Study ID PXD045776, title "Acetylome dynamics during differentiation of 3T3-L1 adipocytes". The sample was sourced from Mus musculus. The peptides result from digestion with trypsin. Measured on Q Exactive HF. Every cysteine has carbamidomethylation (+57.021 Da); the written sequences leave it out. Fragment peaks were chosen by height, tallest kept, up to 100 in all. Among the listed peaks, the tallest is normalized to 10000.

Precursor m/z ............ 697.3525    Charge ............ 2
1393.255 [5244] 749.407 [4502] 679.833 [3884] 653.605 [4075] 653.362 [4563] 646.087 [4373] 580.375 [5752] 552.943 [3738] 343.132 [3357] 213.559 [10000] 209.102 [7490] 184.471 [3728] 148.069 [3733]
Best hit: AHGELHEQFK(+42.01)R (tentative)
Measured neutral mass: 1392.690 Da
Ions assigned: 209.102 (b2), 749.407 (y5)